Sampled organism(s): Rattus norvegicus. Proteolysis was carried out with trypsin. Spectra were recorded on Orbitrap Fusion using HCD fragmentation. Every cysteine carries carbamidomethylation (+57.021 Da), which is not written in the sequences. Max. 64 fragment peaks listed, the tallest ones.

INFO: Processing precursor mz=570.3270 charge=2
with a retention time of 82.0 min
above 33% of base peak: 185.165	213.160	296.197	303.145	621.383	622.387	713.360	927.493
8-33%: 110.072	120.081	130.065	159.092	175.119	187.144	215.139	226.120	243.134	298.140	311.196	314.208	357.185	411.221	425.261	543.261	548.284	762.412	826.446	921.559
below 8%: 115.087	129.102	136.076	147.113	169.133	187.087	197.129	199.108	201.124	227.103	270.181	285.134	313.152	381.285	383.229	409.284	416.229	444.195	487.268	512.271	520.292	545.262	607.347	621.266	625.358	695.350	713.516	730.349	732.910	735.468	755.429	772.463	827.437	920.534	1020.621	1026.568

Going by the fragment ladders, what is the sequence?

The precursor sits at m/z 570.3270 with charge 2+, so the neutral mass is 1138.639 Da.

Take water plus a proton (19.018) as the start and read the y series from the C-terminus:
y2 303.145: +284.127 = a gap (could be F + H, in either order)
y3 416.229: +113.084 = L/I
y4 487.268: +71.039 = A
y6 713.360: +226.092 = a gap (could be E + P, in either order)
y7 826.446: +113.086 = L/I
y8 927.493: +101.047 = T
y9 1026.568: +99.075 = V
Last y ion to MH+: 113.08 = L/I

We read the b series from the N-terminus, starting from a proton (1.007):
b2 213.160: +212.153 = a gap (could be L/I + V, in either order)
b3 314.208: +101.048 = T

Sequence with mass gaps: LVTL[gap 226.092]AL[gap 284.127]. Each L may be isoleucine.

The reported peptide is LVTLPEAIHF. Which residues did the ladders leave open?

226.092 Da is PE, whose residues add up to 226.095.
284.127 Da is HF, whose residues add up to 284.127.
Its calculated mass is 1138.639 Da, and the precursor gives 1138.639.

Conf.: 99%
Peaks accounted for: 110.072 H immonium, 120.081 F immonium, 185.165 a2, 187.144 internal-TL-28, 197.129 internal-TL-18, 199.108 internal-PE-28, 201.124 internal-VT, 213.160 b2, 215.139 internal-TL, 227.103 internal-PE, 285.134 y2-18, 296.197 b3-18, 298.140 internal-PEA, 303.145 y2, 314.208 b3, 357.185 y6^2+, 409.284 b4-18, 411.221 internal-LPEA, 416.229 y3, 487.268 y4, 548.284 internal-PEAIH, 695.350 y6-18, 713.360 y6, 826.446 y7, 927.493 y8, 1026.568 y9